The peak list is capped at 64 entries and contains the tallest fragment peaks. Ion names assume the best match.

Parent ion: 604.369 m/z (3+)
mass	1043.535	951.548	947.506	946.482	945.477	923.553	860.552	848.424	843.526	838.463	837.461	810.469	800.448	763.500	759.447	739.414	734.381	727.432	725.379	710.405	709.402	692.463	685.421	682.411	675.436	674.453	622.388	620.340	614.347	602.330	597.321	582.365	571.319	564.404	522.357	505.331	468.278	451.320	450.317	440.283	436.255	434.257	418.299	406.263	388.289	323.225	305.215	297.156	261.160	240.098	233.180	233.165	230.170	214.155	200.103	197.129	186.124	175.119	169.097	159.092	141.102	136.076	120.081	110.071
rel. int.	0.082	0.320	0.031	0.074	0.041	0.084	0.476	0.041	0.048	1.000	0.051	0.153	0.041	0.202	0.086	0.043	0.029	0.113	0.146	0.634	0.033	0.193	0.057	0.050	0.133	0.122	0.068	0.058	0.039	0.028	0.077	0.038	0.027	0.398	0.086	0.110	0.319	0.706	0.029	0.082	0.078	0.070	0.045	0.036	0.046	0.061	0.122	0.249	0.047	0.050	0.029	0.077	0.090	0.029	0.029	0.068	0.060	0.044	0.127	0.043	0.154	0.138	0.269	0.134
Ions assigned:
m/z 136.076: imm(Y)
m/z 141.102: internal-PA-CO
m/z 169.097: internal-PA
m/z 200.103: internal-AQ
m/z 297.156: internal-PAQ
m/z 305.215: cleaved tag
m/z 440.283: a1
m/z 451.320: y1
m/z 468.278: b1
m/z 564.404: y2
m/z 674.453: y3-H2O
m/z 675.436: y3-NH3
m/z 682.411: a3
m/z 692.463: y3
m/z 710.405: b3
m/z 763.500: y4
m/z 810.469: a4
m/z 838.463: b4
m/z 843.526: y5-NH3
m/z 860.552: y5
m/z 923.553: a5
m/z 951.548: b5
Match: [TMTpro]-YLEQLPAQLK[TMTpro]
Confidence: confident, 98%
Other candidates: nothing close
Modifications: a TMTpro tag on the N-terminus and a TMTpro tag on K10 | Formula: C72[13C]14H141N15[15N]4O22 | Calculated mass: 1810.0850 Da | Bond coverage: 8 of 9 | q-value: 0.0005 | Protein: Glutathione S-transferase Mu 5 (Gstm5, Q9Z1B2) | Location: 131-140 | Species: Rattus norvegicus | Precursor neutral mass: 1810.085 Da | Cleavage: one end was not made by the enzyme | Stretches of unproven order: L2-E3

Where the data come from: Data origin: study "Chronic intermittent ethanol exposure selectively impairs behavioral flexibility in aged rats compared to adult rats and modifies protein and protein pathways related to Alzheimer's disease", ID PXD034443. The sample is from Rattus norvegicus. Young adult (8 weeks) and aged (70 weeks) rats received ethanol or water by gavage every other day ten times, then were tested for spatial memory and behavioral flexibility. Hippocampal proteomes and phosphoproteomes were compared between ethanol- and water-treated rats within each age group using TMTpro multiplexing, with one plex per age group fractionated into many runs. The sample: material: hippocampus; time: young adult (8 weeks old at start); tmt mix: ethanol gavage and water gavage rats; fraction: 10. Cleavage enzyme: trypsin. The instrument in this experiment was Q Exactive HF.